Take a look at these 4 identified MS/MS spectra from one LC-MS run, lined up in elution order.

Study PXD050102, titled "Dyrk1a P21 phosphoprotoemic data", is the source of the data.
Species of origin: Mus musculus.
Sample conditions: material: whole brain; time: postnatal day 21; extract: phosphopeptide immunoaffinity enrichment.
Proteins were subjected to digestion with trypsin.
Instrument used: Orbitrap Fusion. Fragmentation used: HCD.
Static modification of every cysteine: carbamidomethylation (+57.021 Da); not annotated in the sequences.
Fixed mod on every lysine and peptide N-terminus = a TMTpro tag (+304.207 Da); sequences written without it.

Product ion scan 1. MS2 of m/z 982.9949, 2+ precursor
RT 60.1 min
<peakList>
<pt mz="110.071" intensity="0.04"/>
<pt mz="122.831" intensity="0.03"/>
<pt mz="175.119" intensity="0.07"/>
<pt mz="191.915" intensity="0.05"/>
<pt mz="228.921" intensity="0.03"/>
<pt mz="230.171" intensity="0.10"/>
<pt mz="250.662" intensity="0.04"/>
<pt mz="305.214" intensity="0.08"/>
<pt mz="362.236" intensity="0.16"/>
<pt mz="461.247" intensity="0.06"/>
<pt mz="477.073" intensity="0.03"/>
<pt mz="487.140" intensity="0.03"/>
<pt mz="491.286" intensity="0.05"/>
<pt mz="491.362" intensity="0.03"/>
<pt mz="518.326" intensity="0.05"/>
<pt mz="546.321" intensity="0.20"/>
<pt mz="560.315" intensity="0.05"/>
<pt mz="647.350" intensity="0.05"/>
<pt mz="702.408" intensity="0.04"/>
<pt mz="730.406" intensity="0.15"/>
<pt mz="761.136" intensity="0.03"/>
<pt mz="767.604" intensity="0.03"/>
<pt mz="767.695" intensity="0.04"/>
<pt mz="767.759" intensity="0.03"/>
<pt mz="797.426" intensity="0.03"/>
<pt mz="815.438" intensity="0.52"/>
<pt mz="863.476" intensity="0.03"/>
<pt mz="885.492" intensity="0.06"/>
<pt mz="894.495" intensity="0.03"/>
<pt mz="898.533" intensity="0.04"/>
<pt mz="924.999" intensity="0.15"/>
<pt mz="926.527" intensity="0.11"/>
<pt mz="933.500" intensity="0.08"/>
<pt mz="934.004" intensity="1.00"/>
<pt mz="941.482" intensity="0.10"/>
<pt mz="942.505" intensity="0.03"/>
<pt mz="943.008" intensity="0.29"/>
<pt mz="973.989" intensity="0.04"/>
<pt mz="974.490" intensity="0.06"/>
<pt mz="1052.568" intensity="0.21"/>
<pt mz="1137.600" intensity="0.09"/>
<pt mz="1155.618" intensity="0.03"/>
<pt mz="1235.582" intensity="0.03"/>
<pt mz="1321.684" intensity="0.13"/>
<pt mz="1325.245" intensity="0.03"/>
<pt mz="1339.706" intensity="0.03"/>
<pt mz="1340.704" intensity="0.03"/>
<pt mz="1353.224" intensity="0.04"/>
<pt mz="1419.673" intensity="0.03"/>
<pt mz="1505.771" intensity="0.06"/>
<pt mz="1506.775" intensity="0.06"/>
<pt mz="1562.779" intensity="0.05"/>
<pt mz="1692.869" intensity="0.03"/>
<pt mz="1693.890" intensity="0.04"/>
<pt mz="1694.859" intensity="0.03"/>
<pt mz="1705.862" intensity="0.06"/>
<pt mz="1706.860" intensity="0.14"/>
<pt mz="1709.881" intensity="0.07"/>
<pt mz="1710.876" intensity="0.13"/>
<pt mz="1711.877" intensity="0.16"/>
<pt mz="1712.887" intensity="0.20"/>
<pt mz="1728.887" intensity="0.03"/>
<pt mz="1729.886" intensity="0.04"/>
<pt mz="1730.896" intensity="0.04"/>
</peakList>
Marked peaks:
y1	175.119
cleaved tag	305.214
b1	362.236
y4	461.247
a3	518.326
b3	546.321
y5	560.315
y6	647.350
a5	702.408
b5	730.406
y8-H2O	797.426
y8	815.438
a7	898.533
b7	926.527
p-H3PO4²⁺	934.004
y10-H3PO4	941.482
p-H2O²⁺	973.989
p-H2O²⁺ iso1	974.490
b9-H3PO4	1052.568
y12-H3PO4	1137.600
y12	1235.582
y14-H3PO4	1321.684
y14	1419.673
y16-H3PO4	1505.771
y16-H3PO4 iso1	1506.775
Rank 1: GPSPSPVGS(ph)PASVAQSR
Probability correct: 0.99
Other contenders: none in contention
Explained intensity: 59%

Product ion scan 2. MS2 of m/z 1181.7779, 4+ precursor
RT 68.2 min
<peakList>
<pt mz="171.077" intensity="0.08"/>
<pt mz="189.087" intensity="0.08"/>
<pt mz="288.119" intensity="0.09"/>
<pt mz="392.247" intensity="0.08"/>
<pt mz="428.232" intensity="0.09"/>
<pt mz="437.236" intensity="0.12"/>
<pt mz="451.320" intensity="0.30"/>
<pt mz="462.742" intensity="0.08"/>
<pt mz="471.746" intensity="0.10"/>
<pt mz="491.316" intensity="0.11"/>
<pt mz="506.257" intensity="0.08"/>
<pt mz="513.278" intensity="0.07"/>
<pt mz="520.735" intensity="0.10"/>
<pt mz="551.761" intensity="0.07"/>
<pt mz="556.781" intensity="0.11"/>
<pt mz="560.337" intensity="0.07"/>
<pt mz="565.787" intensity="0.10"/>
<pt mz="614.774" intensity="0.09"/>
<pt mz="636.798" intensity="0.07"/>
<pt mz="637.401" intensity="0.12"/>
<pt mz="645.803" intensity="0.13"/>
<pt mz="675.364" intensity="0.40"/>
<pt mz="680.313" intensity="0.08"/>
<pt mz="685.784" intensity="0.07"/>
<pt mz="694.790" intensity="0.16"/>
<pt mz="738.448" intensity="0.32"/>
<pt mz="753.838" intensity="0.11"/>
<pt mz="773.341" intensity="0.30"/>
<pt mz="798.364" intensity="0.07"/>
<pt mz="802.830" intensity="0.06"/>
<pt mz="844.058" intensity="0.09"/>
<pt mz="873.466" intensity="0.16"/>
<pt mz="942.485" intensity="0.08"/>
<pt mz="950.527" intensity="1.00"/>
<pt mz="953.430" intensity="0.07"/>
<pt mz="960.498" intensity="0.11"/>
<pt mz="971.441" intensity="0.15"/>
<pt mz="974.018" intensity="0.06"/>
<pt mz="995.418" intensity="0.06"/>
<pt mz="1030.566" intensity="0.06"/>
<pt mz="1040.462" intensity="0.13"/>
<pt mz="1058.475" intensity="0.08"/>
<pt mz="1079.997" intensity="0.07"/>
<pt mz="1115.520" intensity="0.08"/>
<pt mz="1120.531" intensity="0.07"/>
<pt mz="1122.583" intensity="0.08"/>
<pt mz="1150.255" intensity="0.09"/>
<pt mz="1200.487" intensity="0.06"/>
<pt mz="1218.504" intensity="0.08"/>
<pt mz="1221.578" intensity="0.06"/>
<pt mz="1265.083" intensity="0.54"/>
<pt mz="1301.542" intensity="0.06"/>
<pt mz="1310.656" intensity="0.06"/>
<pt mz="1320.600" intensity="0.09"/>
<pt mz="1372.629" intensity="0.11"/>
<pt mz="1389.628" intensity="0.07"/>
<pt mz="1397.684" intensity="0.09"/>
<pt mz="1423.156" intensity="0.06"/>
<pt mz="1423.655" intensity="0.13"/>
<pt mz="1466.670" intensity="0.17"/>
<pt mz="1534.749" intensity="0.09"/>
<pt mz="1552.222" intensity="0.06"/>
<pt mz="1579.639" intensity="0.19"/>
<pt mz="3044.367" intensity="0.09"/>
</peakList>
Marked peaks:
internal-TS-H2O	171.077
internal-TS	189.087
internal-SEA	288.119
b1	392.247
y1	451.320
b2	491.316
b3-H3PO4	560.337
y2	637.401
b4-H3PO4	675.364
y3	738.448
b4	773.341
b6-H3PO4	873.466
y5	950.527
b6-H2O	953.430
b7-H3PO4	960.498
b6	971.441
b7-H2O	1040.462
b7	1058.475
y16²⁺	1079.997
y17²⁺	1115.520
b8-H3PO4	1120.531
y7	1122.583
b8-H2O	1200.487
b8	1218.504
b9-H3PO4	1221.578
y20²⁺	1265.083
b9-H2O	1301.542
y9	1310.656
y21-NH3²⁺	1320.600
y22²⁺	1372.629
y10	1397.684
y23²⁺	1423.156
y23²⁺ iso1	1423.655
y24²⁺	1466.670
y11	1534.749
Rank 1: SVS(ph)DPTSCTSSEAVSTSQPAMAACQHQHSSTGDPDTWK
Probability correct: 0.99
Other contenders: none in contention
Explained intensity: 68%

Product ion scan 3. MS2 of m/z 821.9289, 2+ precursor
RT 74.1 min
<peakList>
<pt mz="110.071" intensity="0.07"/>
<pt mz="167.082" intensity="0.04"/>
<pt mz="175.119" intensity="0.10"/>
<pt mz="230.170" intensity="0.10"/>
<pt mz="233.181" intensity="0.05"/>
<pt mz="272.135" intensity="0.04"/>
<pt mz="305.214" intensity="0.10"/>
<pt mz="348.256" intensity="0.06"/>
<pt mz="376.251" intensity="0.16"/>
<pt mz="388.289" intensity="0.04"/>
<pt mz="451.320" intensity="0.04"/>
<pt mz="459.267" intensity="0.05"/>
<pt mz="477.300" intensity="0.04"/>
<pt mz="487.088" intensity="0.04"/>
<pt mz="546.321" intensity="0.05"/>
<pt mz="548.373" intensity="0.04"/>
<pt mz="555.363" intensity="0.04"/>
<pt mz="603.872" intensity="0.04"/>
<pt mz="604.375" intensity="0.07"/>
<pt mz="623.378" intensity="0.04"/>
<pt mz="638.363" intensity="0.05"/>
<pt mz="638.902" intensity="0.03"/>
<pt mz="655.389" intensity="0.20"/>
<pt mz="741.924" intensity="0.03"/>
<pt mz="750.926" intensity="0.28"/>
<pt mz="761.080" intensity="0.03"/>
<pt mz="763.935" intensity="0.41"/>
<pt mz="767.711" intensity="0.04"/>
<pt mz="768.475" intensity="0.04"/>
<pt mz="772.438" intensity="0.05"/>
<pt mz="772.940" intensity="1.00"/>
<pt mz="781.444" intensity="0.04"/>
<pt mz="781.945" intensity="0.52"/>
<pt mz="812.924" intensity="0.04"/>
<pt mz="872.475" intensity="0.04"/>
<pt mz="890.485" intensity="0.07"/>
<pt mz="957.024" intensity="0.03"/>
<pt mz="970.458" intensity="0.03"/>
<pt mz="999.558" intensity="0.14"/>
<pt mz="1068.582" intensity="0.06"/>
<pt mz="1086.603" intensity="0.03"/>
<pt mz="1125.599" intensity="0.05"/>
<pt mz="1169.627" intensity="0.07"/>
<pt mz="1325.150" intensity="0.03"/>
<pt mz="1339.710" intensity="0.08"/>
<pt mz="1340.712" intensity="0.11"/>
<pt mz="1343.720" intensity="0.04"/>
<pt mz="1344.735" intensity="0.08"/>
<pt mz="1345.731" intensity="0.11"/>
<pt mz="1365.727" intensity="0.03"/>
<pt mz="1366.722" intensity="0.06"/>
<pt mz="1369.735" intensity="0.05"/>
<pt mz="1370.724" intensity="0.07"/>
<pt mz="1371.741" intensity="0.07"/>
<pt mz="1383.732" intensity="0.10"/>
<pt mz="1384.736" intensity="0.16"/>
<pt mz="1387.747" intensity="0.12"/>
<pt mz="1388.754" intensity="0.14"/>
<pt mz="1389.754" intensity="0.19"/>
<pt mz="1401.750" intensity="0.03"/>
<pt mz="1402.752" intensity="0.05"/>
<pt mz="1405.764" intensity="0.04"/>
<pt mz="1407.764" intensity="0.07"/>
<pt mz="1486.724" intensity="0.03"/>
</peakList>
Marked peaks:
y1	175.119
y2-NH3	272.135
cleaved tag	305.214
a1	348.256
b1	376.251
y4	459.267
b2	477.300
b3-H3PO4	546.321
y6-NH3	638.363
y6	655.389
y7	768.475
p-H3PO4²⁺	772.940
p-H2O²⁺	812.924
b7-H3PO4	890.485
b7-H2O	970.458
y10	999.558
y11-H3PO4	1068.582
b9-H3PO4	1086.603
y12-H3PO4	1169.627
Rank 1: ATS(ph)GSSLPVGINR
Probability correct: 0.98
Other contenders: none in contention
Explained intensity: 38%

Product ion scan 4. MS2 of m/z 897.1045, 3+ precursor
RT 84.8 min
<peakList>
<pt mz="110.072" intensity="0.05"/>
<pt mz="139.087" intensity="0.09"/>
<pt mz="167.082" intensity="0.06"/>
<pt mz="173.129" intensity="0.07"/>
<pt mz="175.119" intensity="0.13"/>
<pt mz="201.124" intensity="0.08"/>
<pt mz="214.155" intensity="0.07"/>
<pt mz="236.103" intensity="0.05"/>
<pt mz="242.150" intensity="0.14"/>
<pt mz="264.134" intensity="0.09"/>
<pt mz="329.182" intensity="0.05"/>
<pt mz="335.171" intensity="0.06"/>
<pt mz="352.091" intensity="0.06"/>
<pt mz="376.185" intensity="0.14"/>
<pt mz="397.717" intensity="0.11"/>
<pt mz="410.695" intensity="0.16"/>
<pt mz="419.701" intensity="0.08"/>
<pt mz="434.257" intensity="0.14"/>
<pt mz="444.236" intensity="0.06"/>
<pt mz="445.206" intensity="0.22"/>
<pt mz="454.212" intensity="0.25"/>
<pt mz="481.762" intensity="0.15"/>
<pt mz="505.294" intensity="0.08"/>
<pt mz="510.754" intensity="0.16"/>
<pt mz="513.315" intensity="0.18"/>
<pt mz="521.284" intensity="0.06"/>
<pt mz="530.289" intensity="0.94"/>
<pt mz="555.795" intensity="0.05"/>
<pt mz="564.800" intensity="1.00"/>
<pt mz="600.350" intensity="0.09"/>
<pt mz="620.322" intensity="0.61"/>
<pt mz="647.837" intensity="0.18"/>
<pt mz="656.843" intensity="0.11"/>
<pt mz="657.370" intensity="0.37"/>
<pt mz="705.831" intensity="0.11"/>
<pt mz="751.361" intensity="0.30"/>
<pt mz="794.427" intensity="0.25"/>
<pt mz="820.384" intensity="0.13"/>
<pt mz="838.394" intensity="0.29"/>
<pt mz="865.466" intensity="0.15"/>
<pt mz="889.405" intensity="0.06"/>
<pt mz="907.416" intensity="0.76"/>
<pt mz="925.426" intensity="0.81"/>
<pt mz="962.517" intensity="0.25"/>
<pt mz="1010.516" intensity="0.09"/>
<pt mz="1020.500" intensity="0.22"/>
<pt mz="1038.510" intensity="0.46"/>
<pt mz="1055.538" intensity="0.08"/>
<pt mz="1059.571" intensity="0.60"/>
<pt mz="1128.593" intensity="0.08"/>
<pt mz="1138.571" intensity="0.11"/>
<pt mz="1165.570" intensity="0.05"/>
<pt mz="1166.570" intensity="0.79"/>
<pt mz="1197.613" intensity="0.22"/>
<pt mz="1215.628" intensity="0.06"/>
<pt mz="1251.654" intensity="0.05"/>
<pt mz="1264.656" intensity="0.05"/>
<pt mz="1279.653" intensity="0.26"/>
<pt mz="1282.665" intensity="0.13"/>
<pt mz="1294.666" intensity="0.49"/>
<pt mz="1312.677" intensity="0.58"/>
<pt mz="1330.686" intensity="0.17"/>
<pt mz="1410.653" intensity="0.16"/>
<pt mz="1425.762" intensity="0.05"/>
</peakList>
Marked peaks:
immonium H	110.072
internal-SI-CO	173.129
y1	175.119
internal-SI	201.124
internal-IQ-CO	214.155
internal-IQ	242.150
internal-SIQ	329.182
internal-PSS(ph)	352.091
y7²⁺	397.717
b1	434.257
y9²⁺	481.762
b2	505.294
y4	513.315
y10-H2O²⁺	521.284
y10²⁺	530.289
y11-H3PO4²⁺	564.800
y5	600.350
b3	620.322
y13-H3PO4²⁺	656.843
y6	657.370
y13²⁺	705.831
b4	751.361
y7	794.427
b5-H2O	820.384
b5	838.394
y8	865.466
b6-H2O	907.416
b6	925.426
y9	962.517
a7	1010.516
b7-H2O	1020.500
b7	1038.510
y10	1059.571
y11-H3PO4	1128.593
a8	1138.571
b8	1166.570
y12-H3PO4	1215.628
a9	1251.654
b9	1279.653
y13-H3PO4	1312.677
y13	1410.653
y14-H3PO4	1425.762
Rank 1: EADMSSIQIPSS(ph)PPAHGSPQLR
Probability correct: 0.98
Other contenders: none in contention
Explained intensity: 79%